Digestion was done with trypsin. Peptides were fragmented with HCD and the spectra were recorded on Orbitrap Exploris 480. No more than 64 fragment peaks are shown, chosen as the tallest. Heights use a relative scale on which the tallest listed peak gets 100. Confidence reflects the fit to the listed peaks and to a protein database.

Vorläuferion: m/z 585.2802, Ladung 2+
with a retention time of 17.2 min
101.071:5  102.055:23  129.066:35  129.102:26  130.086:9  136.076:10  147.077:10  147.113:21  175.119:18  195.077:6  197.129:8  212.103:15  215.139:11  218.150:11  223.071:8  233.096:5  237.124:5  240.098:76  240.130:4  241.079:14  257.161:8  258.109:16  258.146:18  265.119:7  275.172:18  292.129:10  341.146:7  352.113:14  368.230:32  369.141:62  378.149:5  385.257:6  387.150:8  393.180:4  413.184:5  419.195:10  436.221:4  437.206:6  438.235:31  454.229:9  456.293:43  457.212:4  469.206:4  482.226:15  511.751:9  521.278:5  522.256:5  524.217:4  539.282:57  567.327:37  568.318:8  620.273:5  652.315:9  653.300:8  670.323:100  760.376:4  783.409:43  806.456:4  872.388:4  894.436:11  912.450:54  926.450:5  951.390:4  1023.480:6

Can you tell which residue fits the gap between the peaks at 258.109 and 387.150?
A residue mass of 129.043, that of glutamate (E), matches the observed gap of 129.041.

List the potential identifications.
EQEIMTYQK [confident]

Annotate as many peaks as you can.
m/z 101.071: immonium Q
m/z 102.055: a1
m/z 129.102: y1-H2O
m/z 130.086: y1-NH3
m/z 136.076: immonium Y
m/z 147.113: y1
m/z 233.096: internal-MT
m/z 237.124: internal-TY-CO
m/z 240.098: b2-H2O
m/z 241.079: b2-NH3
m/z 257.161: y2-H2O
m/z 258.109: b2
m/z 258.146: y2-NH3
m/z 265.119: internal-TY
m/z 275.172: y2
m/z 292.129: internal-YQ
m/z 369.141: b3-H2O
m/z 387.150: b3
m/z 393.180: internal-TYQ
m/z 438.235: y3
m/z 482.226: b4-H2O
m/z 511.751: y8-H2O 2+
m/z 521.278: y4-H2O
m/z 522.256: y4-NH3
m/z 524.217: internal-MTYQ
m/z 539.282: y4
m/z 652.315: y5-H2O
m/z 653.300: y5-NH3
m/z 670.323: y5
m/z 783.409: y6
m/z 894.436: y7-H2O
m/z 912.450: y7
m/z 1023.480: y8-NH3

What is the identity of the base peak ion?
Peak m/z 670.323 -> y5: the last 5 residues (MTYQK), charge 1+.

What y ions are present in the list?
y1, y2, y3, y4, y5, y6 and y7.

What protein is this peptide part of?
Outer membrane chaperone Skp (OmpH) (Celly_1948, F0RD69, Cellulophaga lytica), residues 90 to 98.

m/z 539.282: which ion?
m/z: 539.282 | Ion: y4 | Description: the last 4 residues (TYQK), charge 1+